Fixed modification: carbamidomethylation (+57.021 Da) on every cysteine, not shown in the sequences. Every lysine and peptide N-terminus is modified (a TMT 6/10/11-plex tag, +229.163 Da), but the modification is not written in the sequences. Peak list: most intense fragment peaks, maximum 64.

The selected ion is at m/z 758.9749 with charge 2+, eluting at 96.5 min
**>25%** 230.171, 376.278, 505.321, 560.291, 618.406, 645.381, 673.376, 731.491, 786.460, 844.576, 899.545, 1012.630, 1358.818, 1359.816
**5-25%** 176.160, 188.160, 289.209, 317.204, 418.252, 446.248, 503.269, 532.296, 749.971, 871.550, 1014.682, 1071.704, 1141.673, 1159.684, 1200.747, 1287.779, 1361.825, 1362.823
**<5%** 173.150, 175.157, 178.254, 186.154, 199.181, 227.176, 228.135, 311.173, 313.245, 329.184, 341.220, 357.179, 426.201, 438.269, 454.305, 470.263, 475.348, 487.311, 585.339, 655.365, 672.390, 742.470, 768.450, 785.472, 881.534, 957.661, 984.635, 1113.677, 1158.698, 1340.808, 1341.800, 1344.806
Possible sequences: {"SEGGILILEK": 0.99}
Modified residues: only the fixed ones
Mass error: +4.9 ppm
Intensity explained: 81%
Protein match: Phenylalanine--tRNA ligase beta subunit (pheT, B8G0L9)
Observed mass: 1515.935 Da
Residues whose order the peaks leave open: none
Fragment matches: 786.460 b6, 230.171 whole tag, 673.376 b5, 899.545 b7, 560.291 b4, 645.381 a5, 618.406 y3, 376.278 y1, 505.321 y2, 731.491 y4, 1012.630 b8, 844.576 y5, 446.248 b2, 1141.673 b9, 317.204 b1, 1071.704 y8, 418.252 a2, 503.269 b3, 749.971 prec-H2O^2, 289.209 a1, 532.296 a4, 1200.747 y9, 871.550 a7, 1014.682 y7, 957.661 y6, 341.220 int. GGIL, 227.176 int. IL, 487.311 y2-H2O, 228.135 int. GGI, 768.450 b6-H2O, 199.181 int. IL-CO, 357.179 int. EGGI, 984.635 a8, 881.534 b7-H2O, 1113.677 a9, 655.365 b5-H2O

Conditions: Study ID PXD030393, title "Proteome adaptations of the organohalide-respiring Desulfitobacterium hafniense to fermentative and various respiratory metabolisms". The specimen is from Desulfitobacterium hafniense DCB-2. Cleavage enzyme: trypsin. Peptides were fragmented with HCD and the spectra were recorded on Orbitrap Fusion Lumos.